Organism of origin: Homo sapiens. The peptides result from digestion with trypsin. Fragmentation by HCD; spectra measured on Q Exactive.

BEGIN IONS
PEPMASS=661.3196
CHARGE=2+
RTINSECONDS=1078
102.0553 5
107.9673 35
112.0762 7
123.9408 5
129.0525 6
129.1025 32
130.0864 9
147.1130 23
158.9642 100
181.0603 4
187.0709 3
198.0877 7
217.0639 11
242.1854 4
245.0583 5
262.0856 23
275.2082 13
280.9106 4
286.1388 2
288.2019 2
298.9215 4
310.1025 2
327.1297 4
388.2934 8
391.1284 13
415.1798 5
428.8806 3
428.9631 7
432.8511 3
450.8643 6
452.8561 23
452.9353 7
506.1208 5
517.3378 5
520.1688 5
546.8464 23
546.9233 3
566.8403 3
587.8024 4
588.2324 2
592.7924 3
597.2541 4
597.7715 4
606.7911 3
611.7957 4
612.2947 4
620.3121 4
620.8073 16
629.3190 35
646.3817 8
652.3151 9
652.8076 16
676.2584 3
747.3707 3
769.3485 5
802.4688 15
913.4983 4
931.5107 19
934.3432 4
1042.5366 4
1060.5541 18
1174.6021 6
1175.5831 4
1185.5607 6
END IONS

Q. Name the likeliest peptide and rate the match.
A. M(+15.99)NEEK(+27.99)EELKK
Posterior probability: 90%

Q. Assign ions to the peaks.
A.
imm E: 102.0553
y_1-H2O: 129.1025
y_1-NH3: 130.0864
y_1: 147.1130
b_2-CH4SO: 198.0877
b_2-NH3: 245.0583
b_2: 262.0856
y_2: 275.2082
b_3-CH4SO: 327.1297
y_3: 388.2934
b_3: 391.1284
internal EEK(+27.99): 415.1798
y_4: 517.3378
b_4: 520.1688
y_9^2: 587.8024
precursor-CH4SO^2: 629.3190
y_5: 646.3817
precursor-H2O^2: 652.3151
precursor-NH3^2: 652.8076
b_5: 676.2584
y_6: 802.4688
y_7-H2O: 913.4983
y_7: 931.5107
b_7: 934.3432
y_8-H2O: 1042.5366
y_8: 1060.5541
y_9: 1174.6021

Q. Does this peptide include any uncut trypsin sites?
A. Total missed: 1 (after K9).